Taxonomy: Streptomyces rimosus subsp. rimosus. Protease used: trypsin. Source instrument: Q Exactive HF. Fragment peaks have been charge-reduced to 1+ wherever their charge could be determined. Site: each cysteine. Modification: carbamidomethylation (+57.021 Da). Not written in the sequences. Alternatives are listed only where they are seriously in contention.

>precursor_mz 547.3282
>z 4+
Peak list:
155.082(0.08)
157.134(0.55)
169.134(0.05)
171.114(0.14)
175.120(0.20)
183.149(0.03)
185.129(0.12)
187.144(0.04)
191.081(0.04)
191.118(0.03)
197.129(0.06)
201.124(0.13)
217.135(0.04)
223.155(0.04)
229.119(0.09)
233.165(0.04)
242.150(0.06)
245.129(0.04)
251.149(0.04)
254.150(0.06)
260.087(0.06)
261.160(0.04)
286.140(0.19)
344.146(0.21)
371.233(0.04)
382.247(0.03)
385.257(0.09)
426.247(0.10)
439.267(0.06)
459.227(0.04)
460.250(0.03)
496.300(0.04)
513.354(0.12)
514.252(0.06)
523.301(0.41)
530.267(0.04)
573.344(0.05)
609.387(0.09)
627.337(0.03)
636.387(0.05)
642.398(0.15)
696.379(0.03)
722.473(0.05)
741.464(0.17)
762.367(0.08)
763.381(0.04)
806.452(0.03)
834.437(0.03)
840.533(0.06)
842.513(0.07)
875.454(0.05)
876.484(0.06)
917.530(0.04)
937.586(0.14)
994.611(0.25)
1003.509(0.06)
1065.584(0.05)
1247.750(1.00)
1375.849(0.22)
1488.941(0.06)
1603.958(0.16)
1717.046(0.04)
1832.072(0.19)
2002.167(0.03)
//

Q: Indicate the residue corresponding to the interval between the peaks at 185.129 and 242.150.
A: The two peaks differ by 57.021; this matches glycine (G), residue mass 57.021.

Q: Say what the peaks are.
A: 175.120 -> y1+ +R, 385.257 -> y3+ +PI, 513.354 -> y4+ +K, 642.398 -> y5+ +E, 741.464 -> y6+ +V, 371.233 -> y6++, 840.533 -> y7+ +V, 937.586 -> y8+ +P, 994.611 -> y9+ +G, 1247.750 -> y12+ +PGV, 1375.849 -> y13+ +K, 1488.941 -> y14+ +I, 1603.958 -> y15+ +D, 1717.046 -> y16+ +L, 1832.072 -> y17+ +D, 2002.167 -> y19+ +GI, 185.129 -> b2+ +AI, 242.150 -> b3+ +G, 157.134 -> a2+, 155.082 -> PG internal, 169.134 -> PV-CO internal, 171.114 -> IG internal, 197.129 -> PV internal, 201.124 -> ID-CO internal, 229.119 -> ID internal, 254.150 -> PGV internal, 286.140 -> GID internal, 344.146 -> DLD internal, 382.247 -> KPGV internal

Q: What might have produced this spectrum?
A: AIGIDLDIKPGVGPVVEKPIR
Conf.: very high
Other contenders: none found

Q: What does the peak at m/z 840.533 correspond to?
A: The ion at m/z 840.533 is y7+, corresponding to the last 7 residues (VVEKPIR), charge 1+.

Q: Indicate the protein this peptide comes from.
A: Uroporphyrinogen decarboxylase (hemE, A0ABY3Z152), residues 94 to 114.